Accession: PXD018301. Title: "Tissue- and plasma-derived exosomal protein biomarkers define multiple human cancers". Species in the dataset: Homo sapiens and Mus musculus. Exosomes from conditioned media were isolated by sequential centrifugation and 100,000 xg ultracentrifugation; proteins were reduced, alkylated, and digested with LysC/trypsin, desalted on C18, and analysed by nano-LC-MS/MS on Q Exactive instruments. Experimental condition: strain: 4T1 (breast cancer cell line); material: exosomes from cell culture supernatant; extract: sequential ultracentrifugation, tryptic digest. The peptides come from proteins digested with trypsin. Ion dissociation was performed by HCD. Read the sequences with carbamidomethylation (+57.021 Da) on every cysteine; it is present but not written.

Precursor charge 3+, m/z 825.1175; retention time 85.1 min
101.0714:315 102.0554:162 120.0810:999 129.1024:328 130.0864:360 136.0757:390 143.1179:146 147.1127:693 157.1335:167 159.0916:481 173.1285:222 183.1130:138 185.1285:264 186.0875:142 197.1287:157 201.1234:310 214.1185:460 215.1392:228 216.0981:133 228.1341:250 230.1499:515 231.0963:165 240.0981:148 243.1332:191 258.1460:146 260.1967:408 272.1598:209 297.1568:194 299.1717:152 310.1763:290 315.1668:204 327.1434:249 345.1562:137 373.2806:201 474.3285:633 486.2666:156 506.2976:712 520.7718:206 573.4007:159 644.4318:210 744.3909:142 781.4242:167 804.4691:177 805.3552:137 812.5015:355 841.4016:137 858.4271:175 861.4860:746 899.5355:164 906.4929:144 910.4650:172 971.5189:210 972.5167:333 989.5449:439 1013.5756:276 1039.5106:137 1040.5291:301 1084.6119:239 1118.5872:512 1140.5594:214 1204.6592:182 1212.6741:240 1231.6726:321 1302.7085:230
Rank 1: VNTSSALANISLALEQGCAVTLLK
Confidence: 99%
Modified residues: only the fixed ones | Mass error: +2.0 ppm | Backbone bonds with an ion: 17 of 23 | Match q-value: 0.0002
Assignments:
101.0714 315 imm(Q)
102.0554 162 imm(E)
120.0810 999 unassigned
129.1024 328 y1-H2O
130.0864 360 y1-NH3
136.0757 390 unassigned
143.1179 146 unassigned
147.1127 693 y1
157.1335 167 internal-AL-CO
159.0916 481 unassigned
173.1285 222 internal-IS-CO
183.1130 138 internal-IS-H2O
185.1285 264 internal-AL
186.0875 142 internal-AN
197.1287 157 internal-TL-H2O
201.1234 310 internal-IS
214.1185 460 b2
215.1392 228 internal-TL
216.0981 133 internal-NT
228.1341 250 internal-NI
230.1499 515 unassigned
231.0963 165 unassigned
240.0981 148 unassigned
243.1332 191 internal-LE
258.1460 146 unassigned
260.1967 408 y2
272.1598 209 internal-SAL
297.1568 194 b3-H2O
299.1717 152 internal-LAN
310.1763 290 unassigned
315.1668 204 b3
327.1434 249 unassigned
345.1562 137 unassigned
373.2806 201 y3
474.3285 633 y4
486.2666 156 y9-H2O++
506.2976 712 unassigned
520.7718 206 unassigned
573.4007 159 y5
644.4318 210 y6
744.3909 142 b8
781.4242 167 unassigned
804.4691 177 y7
805.3552 137 unassigned
812.5015 355 unassigned
841.4016 137 b9-NH3
858.4271 175 b9
861.4860 746 y8
899.5355 164 unassigned
906.4929 144 unassigned
910.4650 172 unassigned
971.5189 210 b10
972.5167 333 y9-NH3
989.5449 439 y9
1013.5756 276 unassigned
1039.5106 137 unassigned
1040.5291 301 b11-H2O
1084.6119 239 unassigned
1118.5872 512 y10
1140.5594 214 unassigned
1204.6592 182 unassigned
1212.6741 240 unassigned
1231.6726 321 y11
1302.7085 230 y12